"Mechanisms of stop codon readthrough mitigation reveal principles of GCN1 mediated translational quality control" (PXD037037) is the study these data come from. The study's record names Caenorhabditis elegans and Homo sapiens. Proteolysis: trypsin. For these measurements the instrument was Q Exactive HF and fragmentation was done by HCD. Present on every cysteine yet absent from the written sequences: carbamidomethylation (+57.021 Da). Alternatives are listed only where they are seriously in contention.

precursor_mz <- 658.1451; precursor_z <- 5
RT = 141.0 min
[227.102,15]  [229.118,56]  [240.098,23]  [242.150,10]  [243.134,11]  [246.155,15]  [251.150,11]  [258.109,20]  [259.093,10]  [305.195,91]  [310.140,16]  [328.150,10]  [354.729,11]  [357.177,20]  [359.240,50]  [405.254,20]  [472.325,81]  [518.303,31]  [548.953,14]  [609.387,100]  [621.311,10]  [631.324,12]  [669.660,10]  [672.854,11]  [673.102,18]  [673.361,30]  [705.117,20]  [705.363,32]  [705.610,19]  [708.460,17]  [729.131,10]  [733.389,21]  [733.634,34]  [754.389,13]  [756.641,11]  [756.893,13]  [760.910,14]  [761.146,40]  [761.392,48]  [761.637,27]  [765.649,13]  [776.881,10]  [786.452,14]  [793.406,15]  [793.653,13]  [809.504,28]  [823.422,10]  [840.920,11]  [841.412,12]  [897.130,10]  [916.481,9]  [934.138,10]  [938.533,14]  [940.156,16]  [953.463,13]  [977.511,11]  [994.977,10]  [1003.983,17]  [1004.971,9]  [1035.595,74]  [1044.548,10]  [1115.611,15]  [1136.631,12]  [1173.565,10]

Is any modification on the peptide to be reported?
Negative.

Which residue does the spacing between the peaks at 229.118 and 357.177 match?
The gap is 128.059, which matches glutamine (Q), residue mass 128.059.

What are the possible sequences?
VEQLEEIFRQIQEHEQNTPETVHLIAR 0.98

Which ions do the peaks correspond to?
y5+ 609.387, y5++ 305.195, y4+ 472.325, y9+ 1035.595, b2+ 229.118, y3+ 359.240, y9++ 518.303, y7+ 809.504, int EQ-H2O 240.098, b3+ 357.177, int EQ 258.109, y7++ 405.254, y6+ 708.460, int TPE-H2O 310.140, y2+ 246.155, int PE 227.102, y8+ 938.533, y14+++ 548.953, y13++ 754.389, y10+ 1136.631, y24+++ 977.511, int HL 251.150, y6++ 354.729, int LE 243.134, int EE 259.093, b7-H2O+ 823.422, int QL 242.150, int TPE 328.150

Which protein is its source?
Vitellogenin-4 (vit-4, P18947, Caenorhabditis elegans), residues 330 to 356.

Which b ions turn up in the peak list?
b2 and b3.

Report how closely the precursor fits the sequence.
Referenced to the computed m/z of 658.1421, the error is +4.5 ppm.

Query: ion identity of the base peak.
The signal at m/z 609.387 corresponds to y5+, namely the last 5 residues (HLIAR), charge 1+.